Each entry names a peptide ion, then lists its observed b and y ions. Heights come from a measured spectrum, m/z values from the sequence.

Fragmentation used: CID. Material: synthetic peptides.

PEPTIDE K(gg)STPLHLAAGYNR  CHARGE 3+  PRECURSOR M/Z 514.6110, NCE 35
175.12,3 [y1]
255.13,2 [y4^2+]
289.16,1 [y2]
330.18,8 [b2]
382.71,3 [y7^2+]
389.71,100 [b6^2+]
431.22,7 [b3]
446.26,42 [b7^2+]
451.24,26 [y8^2+]
452.23,10 [y3]
481.77,40 [b8^2+]
509.25,24 [y4]
528.28,1 [b4]
545.80,12 [b10^2+]
556.30,30 [y10^2+]
580.28,65 [y5]
606.83,34 [y11^2+]
627.34,1 [b11^2+]
641.36,30 [b5]
650.34,12 [y12^2+]
651.32,99 [y6]
684.36,3 [b12^2+]
764.40,42 [y7]
778.42,9 [b6]
901.46,3 [y8]

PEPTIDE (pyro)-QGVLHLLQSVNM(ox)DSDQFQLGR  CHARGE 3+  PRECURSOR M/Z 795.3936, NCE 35
232.14,10 [y2]
310.68,2 [y5^2+]
345.22,30 [y3]
372.72,2 [b7^2+]
374.71,2 [y6^2+]
381.21,1 [b4]
432.22,3 [y7^2+]
436.75,2 [b8^2+]
473.28,28 [y4]
475.74,2 [y8^2+]
480.27,5 [b9^2+]
518.27,8 [b5]
529.80,4 [b10^2+]
533.25,2 [y9^2+]
586.82,8 [b11^2+]
606.77,9 [y10^2+]
620.35,36 [y5]
631.36,17 [b6]
660.34,51 [b12^2+]
663.79,67 [y11^2+]
713.33,16 [y12^2+]
717.86,10 [b13^2+]
744.44,35 [b7]
748.41,22 [y6]
756.84,33 [y13^2+]
761.37,19 [b14^2+]
818.89,5 [b15^2+]
820.87,16 [y14^2+]
863.44,35 [y7]
872.50,53 [b8]
877.41,5 [y15^2+]
882.91,15 [b16^2+]
933.95,4 [y16^2+]
950.47,17 [y8]
956.45,77 [b17^2+]
959.53,19 [b9]
1002.48,7 [y17^2+]
1020.48,27 [b18^2+]
1058.60,53 [b10]
1065.50,15 [y9]
1077.02,100 [b19^2+]
1105.53,11 [b20^2+]
1108.56,2 [y19^2+]
1172.64,11 [b11]
1212.53,4 [y10]
1319.68,5 [b12]
1326.57,14 [y11]
1434.70,3 [b13]
1521.74,2 [b14]
1636.76,2 [b15]

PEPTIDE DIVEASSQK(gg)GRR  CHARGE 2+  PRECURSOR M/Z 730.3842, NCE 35
229.12,6 [b2]
328.19,4 [b3]
388.24,3 [y3]
423.24,4 [y6^2+]
457.23,5 [b4]
466.75,4 [y7^2+]
502.27,38 [y8^2+]
528.27,3 [b5]
566.79,5 [y9^2+]
615.30,8 [b6]
616.33,11 [y10^2+]
630.38,74 [y4]
643.33,4 [b11^2+]
672.87,100 [y11^2+]
702.33,4 [b7]
758.44,3 [y5]
830.39,2 [b8]
845.47,1 [y6]
932.50,2 [y7]
1072.53,4 [b9]
1132.58,1 [y9]
1285.65,10 [b11]

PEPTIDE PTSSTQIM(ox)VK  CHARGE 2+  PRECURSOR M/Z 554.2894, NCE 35
199.11,13 [b2]
246.18,4 [y2]
286.14,3 [b3]
368.21,1 [y6^2+]
373.17,3 [b4]
393.22,13 [y3]
455.24,1 [y8^2+]
474.22,4 [b5]
505.76,8 [y9^2+]
506.30,16 [y4]
602.28,8 [b6]
634.36,13 [y5]
715.36,9 [b7]
735.41,19 [y6]
822.44,21 [y7]
862.40,4 [b8]
909.47,100 [y8]
961.47,6 [b9]
1010.52,23 [y9]

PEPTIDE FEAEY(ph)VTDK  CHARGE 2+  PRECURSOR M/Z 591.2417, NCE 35
262.14,1 [y2]
277.12,30 [b2]
348.16,6 [b3]
363.19,3 [y3]
453.19,8 [y7^2+]
462.26,4 [y4]
477.20,4 [b4]
705.29,15 [y5]
720.23,2 [b5]
819.30,2 [b6]
834.33,16 [y6]
905.37,100 [y7]
920.34,2 [b7]
1034.41,2 [y8]
1035.37,3 [b8]

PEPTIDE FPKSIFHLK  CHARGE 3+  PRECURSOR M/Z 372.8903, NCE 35
130.60,8 [y2^2+]
147.11,10 [y1]
187.12,2 [b3^2+]
199.13,10 [y3^2+]
230.63,1 [b4^2+]
245.13,18 [b2]
260.20,15 [y2]
272.67,15 [y4^2+]
287.17,2 [b5^2+]
329.21,5 [y5^2+]
360.71,12 [b6^2+]
397.26,29 [y3]
429.24,25 [b7^2+]
436.77,40 [y7^2+]
460.26,2 [b4]
485.30,100 [y8^2+]
485.78,83 [b8^2+]
544.32,42 [y4]
573.34,10 [b5]
657.41,1 [y5]
720.41,4 [b6]
744.44,17 [y6]
872.54,1 [y7]

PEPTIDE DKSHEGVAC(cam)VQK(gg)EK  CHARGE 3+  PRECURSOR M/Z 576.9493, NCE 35
234.61,1 [b4^2+]
244.13,3 [b2]
259.65,3 [y3^2+]
276.16,11 [y2]
323.68,4 [y4^2+]
327.65,7 [b6^2+]
331.16,6 [b3]
373.21,8 [y5^2+]
377.18,15 [b7^2+]
412.70,32 [b8^2+]
453.23,41 [y6^2+]
468.22,16 [b4]
488.75,50 [y7^2+]
492.71,75 [b9^2+]
518.29,64 [y3]
538.28,76 [y8^2+]
542.25,89 [b10^2+]
566.79,25 [y9^2+]
597.26,26 [b5]
606.28,15 [b11^2+]
631.31,20 [y10^2+]
646.35,100 [y4]
654.28,13 [b6]
699.84,11 [y11^2+]
727.35,59 [b12^2+]
743.36,67 [y12^2+]
745.42,70 [y5]
753.35,25 [b7]
791.87,47 [b13^2+]
807.41,7 [y13^2+]
824.39,24 [b8]
905.45,34 [y6]
976.49,21 [y7]
984.42,9 [b9]
1083.49,3 [b10]
1132.58,4 [y9]
1211.55,2 [b11]
1261.62,1 [y10]